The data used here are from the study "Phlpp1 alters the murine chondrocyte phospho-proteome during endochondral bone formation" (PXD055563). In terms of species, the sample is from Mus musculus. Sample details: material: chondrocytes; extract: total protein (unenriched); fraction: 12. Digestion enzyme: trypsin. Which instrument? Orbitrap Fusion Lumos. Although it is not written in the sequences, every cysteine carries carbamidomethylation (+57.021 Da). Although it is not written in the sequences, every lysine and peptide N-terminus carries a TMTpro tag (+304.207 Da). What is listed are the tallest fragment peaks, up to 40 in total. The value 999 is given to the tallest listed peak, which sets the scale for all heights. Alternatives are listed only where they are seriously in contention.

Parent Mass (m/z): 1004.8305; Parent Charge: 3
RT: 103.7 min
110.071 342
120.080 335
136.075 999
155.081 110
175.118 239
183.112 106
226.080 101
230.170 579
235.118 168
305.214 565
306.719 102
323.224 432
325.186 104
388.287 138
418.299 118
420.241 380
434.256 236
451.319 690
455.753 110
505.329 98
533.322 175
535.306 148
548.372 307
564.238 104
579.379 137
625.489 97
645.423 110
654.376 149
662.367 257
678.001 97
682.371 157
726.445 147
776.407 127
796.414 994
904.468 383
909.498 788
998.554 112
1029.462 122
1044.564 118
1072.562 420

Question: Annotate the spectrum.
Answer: 120.080 imm(F), 136.075 imm(Y), 305.214 cleaved tag, 434.256 b_1, 451.319 y_1, 535.306 b_2, 579.379 y_2, 654.376 a_3, 682.371 b_3, 726.445 y_3, 796.414 b_4, 909.498 b_5, 998.554 y_6, 1044.564 a_6, 1072.562 b_6

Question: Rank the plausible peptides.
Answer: ETFNLYYAESDVDYGTNFQK (prob. 99%)